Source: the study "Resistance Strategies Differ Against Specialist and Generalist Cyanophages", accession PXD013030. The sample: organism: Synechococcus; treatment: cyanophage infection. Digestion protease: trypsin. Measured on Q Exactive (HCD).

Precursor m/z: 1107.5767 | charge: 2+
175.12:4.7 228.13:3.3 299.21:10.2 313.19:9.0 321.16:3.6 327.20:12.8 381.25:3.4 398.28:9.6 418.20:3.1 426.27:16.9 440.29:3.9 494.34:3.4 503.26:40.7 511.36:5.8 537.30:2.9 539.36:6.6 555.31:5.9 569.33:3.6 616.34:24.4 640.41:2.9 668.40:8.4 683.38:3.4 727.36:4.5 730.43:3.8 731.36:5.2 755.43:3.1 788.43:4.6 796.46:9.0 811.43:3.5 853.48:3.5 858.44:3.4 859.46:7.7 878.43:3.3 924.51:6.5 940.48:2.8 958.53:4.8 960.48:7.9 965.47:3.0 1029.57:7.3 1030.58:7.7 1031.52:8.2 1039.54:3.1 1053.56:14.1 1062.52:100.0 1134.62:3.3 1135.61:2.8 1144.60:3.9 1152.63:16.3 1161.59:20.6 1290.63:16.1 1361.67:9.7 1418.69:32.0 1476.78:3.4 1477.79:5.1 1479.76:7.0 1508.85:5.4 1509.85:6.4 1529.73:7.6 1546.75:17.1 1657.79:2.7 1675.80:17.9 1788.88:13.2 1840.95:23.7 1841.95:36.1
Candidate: LGGVVLEQGAEVPSFDLPGSSR (99%)
Elemental formula: C97H156N26O33
Precursor error: +2.7 ppm
Cleavages seen: 15 of 21
Precursor neutral mass: 2213.139 Da
Specificity: one end was not made by the enzyme
Order taken from the database: L1-G3, F15-D16, P18-S21
Annotated peaks:
1062.52 → y(10)
503.26 → y(5)
1418.69 → y(14)
616.34 → y(6)
1161.59 → y(11)
1675.80 → y(16)
1546.75 → y(15)
426.27 → b(5)
1152.63 → b(12)
1290.63 → y(12)
1053.56 → b(11)
1788.88 → y(17)
327.20 → b(4)
299.21 → a(4)
1361.67 → y(13)
398.28 → a(5)
313.19 → internal-GGVV
796.46 → b(8)
668.40 → b(7)
1529.73 → y(15)-NH3
539.36 → b(6)
924.51 → b(10)
511.36 → a(6)
175.12 → y(1)
853.48 → b(9)
1134.62 → b(12)-H2O
228.13 → b(3)
878.43 → y(8)
965.47 → y(9)
640.41 → a(7)
1135.61 → b(12)-NH3
1657.79 → y(16)-H2O